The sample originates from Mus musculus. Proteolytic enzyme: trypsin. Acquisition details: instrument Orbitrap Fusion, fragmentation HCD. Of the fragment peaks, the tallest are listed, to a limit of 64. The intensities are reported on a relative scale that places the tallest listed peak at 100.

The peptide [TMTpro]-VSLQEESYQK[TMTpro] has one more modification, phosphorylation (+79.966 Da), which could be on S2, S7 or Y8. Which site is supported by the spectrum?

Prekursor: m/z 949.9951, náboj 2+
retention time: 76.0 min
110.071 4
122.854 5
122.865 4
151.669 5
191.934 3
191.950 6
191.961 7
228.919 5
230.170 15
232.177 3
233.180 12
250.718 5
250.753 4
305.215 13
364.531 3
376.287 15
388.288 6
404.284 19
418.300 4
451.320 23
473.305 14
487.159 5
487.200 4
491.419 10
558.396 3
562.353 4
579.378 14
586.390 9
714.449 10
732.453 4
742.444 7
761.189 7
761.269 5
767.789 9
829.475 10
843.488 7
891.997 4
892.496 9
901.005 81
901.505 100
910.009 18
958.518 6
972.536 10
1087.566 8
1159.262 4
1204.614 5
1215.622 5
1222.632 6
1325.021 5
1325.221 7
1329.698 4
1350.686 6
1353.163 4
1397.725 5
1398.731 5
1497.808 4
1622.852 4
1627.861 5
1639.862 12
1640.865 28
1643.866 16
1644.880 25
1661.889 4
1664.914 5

With the modification on S2 there is a fit to y4 at 829.475, y5 at 958.518 and y6 at 1087.566; with it on S7 there is not. The ions y3 at 742.444, y4 at 829.475 and y6 at 1087.566 fit S2 and not Y8. Modification site S2, peptide [TMTpro]-VS[Phospho]LQEESYQK[TMTpro].

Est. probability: 99%
Peaks accounted for: tag ion at 305.215, a1 at 376.287, b1 at 404.284, y1 at 451.320, b2-H3PO4 at 473.305, y2-NH3 at 562.353, y2 at 579.378, b3-H3PO4 at 586.390, b4-H3PO4 at 714.449, y3 at 742.444, y4 at 829.475, b5-H3PO4 at 843.488, parent-H3PO4++ at 901.005, parent-H3PO4++ isotope at 901.505, y5 at 958.518, b6-H3PO4 at 972.536, y6 at 1087.566, y7 at 1215.622, b8-H3PO4 at 1222.632, b9-H3PO4 at 1350.686, y9-H3PO4 at 1397.725, y9-H3PO4 isotope at 1398.731